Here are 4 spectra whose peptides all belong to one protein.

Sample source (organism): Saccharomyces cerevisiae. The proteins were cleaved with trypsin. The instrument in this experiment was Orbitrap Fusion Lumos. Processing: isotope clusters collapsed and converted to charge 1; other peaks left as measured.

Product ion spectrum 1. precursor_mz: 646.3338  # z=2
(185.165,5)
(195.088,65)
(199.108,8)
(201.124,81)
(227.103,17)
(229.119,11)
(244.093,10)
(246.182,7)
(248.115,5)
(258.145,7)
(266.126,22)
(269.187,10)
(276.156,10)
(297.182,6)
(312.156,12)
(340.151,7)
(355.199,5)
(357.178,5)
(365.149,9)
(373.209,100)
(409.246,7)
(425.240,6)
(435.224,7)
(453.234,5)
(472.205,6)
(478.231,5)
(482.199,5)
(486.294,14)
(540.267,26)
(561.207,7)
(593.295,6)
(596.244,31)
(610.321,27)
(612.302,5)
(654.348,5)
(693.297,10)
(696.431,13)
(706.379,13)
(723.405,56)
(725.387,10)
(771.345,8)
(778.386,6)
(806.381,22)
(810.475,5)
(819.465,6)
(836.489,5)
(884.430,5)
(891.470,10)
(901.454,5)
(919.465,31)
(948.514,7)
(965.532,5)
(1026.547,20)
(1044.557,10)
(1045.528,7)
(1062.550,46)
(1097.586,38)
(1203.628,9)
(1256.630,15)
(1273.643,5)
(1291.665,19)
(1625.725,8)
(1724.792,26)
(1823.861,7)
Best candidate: GHASENPLLPEK
Confidence: confident
Identified fragments:
* 195.09 = b2
* 199.11 = int(PE-CO)
* 227.10 = int(PE)
* 244.09 = int(EN)
* 248.12 = b3-H2O
* 258.15 = y2-H2O
* 266.13 = b3
* 276.16 = y2
* 355.20 = y3-H2O
* 373.21 = y3
* 482.20 = b5
* 486.29 = y4
* 596.24 = b6
* 693.30 = b7
* 696.43 = y6
* 778.39 = a8
* 806.38 = b8
* 810.48 = y7
* 891.47 = a9
* 901.45 = b9-H2O
* 919.47 = b9
* 1026.55 = y9
* 1097.59 = y10
* 1291.67 = parent

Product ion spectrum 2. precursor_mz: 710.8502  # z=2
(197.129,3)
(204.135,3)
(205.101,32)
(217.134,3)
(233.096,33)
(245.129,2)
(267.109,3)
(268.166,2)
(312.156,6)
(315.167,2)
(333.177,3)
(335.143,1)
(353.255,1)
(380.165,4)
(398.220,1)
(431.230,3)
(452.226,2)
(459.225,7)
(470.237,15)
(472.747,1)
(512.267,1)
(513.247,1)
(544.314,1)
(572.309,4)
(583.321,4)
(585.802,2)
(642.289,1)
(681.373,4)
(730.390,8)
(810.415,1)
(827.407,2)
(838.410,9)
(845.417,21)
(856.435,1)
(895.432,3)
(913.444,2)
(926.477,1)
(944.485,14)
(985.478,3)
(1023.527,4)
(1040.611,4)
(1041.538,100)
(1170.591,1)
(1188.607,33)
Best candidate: TMFPVDFIHEGK
Confidence: confident
Identified fragments:
* 197.13 = int(PV)
* 204.14 = y2
* 205.10 = a2
* 217.13 = int(FP-CO)
* 233.10 = b2
* 245.13 = int(FP)
* 267.11 = int(HE)
* 312.16 = int(PVD)
* 315.17 = y3-H2O
* 333.18 = y3
* 380.17 = b3
* 398.22 = int(FIH)
* 452.23 = y4-H2O
* 459.23 = int(FPVD)
* 470.24 = y4
* 472.75 = y8(2+)
* 512.27 = y9-H2O(2+)
* 513.25 = int(DFIH)
* 572.31 = int(PVDFI)
* 583.32 = y5
* 585.80 = y10-H2O(2+)
* 730.39 = y6
* 827.41 = y7-H2O
* 845.42 = y7
* 926.48 = y8-H2O
* 944.49 = y8
* 1023.53 = y9-H2O
* 1041.54 = y9
* 1170.59 = y10-H2O
* 1188.61 = y10

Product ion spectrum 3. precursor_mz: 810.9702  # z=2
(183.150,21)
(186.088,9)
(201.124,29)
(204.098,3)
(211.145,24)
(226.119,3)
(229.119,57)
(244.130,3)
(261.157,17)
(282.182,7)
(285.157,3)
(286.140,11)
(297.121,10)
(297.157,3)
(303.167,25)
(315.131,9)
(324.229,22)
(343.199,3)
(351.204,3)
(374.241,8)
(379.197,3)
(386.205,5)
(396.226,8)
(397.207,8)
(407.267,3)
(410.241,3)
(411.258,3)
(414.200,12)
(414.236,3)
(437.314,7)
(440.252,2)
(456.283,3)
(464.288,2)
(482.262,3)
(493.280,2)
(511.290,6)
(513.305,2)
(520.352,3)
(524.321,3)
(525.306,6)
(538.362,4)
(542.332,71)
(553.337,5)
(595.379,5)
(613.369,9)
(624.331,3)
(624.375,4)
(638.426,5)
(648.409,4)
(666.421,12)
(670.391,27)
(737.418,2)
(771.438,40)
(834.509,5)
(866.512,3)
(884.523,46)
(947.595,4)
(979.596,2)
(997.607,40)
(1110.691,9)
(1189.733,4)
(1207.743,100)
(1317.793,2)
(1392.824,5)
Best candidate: VEGQPIILTGAPAINK
Confidence: confident
Identified fragments:
* 183.15 = int(PI-CO)
* 186.09 = int(GQ)
* 201.12 = a2
* 211.15 = int(PI)
* 226.12 = int(QP)
* 229.12 = b2
* 244.13 = y2-NH3
* 261.16 = y2
* 282.18 = int(PAI)
* 286.14 = b3
* 297.12 = int(EGQ-H2O)
* 297.16 = int(GAPA)
* 315.13 = int(EGQ)
* 324.23 = int(PII)
* 343.20 = int(LTGA)
* 374.24 = y3
* 386.21 = a4
* 396.23 = int(GQPI)
* 414.20 = b4
* 437.31 = int(PIIL)
* 525.31 = y5-NH3
* 538.36 = int(PIILT)
* 542.33 = y5
* 595.38 = int(PIILTG)
* 613.37 = y6
* 624.33 = b6
* 670.39 = y7
* 737.42 = b7
* 771.44 = y8
* 866.51 = y9-H2O
* 884.52 = y9
* 979.60 = y10-H2O
* 997.61 = y10
* 1110.69 = y11
* 1189.73 = y12-H2O
* 1207.74 = y12
* 1317.79 = y13-H2O
* 1392.82 = y14

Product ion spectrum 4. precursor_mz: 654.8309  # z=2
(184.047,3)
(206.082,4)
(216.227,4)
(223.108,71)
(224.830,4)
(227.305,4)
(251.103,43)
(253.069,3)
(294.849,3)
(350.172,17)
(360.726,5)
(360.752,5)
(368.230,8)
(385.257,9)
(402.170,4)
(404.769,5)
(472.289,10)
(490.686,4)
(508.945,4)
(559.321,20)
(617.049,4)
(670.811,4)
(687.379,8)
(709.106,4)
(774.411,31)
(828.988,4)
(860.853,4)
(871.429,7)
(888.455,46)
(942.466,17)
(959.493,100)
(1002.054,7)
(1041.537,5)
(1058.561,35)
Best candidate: SYVANSQSSPLR
Confidence: confident
Identified fragments:
* 223.11 = a2
* 251.10 = b2
* 350.17 = b3
* 368.23 = y3-NH3
* 385.26 = y3
* 472.29 = y4
* 559.32 = y5
* 687.38 = y6
* 774.41 = y7
* 871.43 = y8-NH3
* 888.46 = y8
* 942.47 = y9-NH3
* 959.49 = y9
* 1041.54 = y10-NH3
* 1058.56 = y10

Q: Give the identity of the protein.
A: Acetyl-CoA carboxylase (ACC1, Q00955).